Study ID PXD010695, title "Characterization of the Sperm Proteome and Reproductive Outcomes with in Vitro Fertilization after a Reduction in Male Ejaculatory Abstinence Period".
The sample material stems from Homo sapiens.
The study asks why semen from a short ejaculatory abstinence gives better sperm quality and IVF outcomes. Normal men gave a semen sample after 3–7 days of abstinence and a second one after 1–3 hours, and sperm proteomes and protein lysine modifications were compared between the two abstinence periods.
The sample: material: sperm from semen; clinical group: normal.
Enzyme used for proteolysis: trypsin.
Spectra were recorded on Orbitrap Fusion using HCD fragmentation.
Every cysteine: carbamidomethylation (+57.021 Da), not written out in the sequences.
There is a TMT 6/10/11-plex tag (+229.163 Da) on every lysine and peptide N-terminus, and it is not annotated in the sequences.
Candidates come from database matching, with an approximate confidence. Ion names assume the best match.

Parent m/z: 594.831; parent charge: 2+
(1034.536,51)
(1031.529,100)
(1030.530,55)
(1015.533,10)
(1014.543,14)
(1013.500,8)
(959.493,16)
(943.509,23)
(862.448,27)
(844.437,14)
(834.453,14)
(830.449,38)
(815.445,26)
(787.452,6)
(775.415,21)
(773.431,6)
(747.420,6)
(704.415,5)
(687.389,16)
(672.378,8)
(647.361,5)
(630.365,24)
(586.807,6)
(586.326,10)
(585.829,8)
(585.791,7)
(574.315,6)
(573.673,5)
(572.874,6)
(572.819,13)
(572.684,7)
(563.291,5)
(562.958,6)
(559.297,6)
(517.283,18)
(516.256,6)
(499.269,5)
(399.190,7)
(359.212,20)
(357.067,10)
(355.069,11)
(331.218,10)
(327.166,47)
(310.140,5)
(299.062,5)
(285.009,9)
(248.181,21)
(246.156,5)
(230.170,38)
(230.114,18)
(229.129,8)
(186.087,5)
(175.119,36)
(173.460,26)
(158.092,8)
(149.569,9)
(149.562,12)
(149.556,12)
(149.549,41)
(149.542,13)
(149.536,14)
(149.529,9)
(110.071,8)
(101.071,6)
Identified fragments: y1 +R 175.119, y2 +A 246.156, y5 +GQQ 559.297, y6 +L 672.378, y7 +T 773.431, y8 +G 830.449, b1 +E 359.212, b3 +GT 517.283, b4 +L 630.365, b5 +G 687.389, b6 +Q 815.445, b7 +Q 943.509, b8 +A 1014.543, y1-NH3 158.092, y2-NH3 229.129, b3-H2O 499.269, a1 331.218, a6 787.452, parent-H2O++ 585.829, parent-NH3++ 586.326, imm Q 101.071, cleaved tag 230.170
Sequence: EGTLGQQAR [99%]
Modified residues: only the fixed ones
Calculated mass: 1187.6461 Da
Bond coverage: 8 of 8
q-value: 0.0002
Measured neutral mass: 1187.647 Da
Order taken from the database: none